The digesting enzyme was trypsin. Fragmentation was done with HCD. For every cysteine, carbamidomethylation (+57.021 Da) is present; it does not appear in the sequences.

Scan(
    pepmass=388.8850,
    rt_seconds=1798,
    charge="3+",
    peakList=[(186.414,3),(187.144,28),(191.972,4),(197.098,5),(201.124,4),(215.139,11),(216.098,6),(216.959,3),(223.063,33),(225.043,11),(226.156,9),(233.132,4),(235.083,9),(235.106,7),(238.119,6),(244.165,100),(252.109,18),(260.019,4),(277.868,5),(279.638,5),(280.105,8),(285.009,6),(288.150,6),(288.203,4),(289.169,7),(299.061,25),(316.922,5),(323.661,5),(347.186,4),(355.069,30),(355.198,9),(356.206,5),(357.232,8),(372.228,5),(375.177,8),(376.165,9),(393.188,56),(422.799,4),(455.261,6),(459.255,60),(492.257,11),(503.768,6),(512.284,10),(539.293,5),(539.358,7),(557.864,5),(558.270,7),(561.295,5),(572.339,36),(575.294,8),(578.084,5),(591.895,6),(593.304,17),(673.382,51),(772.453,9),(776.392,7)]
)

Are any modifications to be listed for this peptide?
Yes. Mods: acetylation on the N-terminus.

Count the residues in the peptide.
It has 10 residues.

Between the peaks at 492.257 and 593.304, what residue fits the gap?
gap=101.047; residue=threonine (T); residue mass=101.048

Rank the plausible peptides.
(+42.01)-VNHVTLSQPK
Probability correct: 0.99

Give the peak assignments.
187.14 -> internal TL-CO, 197.10 -> b3^2, 201.12 -> internal VT, 215.14 -> internal TL, 216.10 -> internal SQ, 226.16 -> y2-H2O, 238.12 -> b2-H2O, 244.17 -> y2, 252.11 -> internal NH, 288.15 -> b5-H2O^2, 355.20 -> y3-NH3, 372.23 -> y3, 375.18 -> b3-H2O, 376.17 -> b3-NH3, 393.19 -> b3, 455.26 -> y8^2, 459.26 -> y4, 492.26 -> b4, 503.77 -> y9-NH3^2, 512.28 -> y9^2, 572.34 -> y5, 575.29 -> b5-H2O, 593.30 -> b5, 673.38 -> y6, 772.45 -> y7, 776.39 -> b7-NH3

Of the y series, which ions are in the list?
y2, y3, y4, y5, y6, y7, y8 and y9.

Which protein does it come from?
Beta-2-microglobulin (B2M, P61769), residues 102 to 111.

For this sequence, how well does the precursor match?
Error in ppm: +2.8 (calculated m/z 388.8839).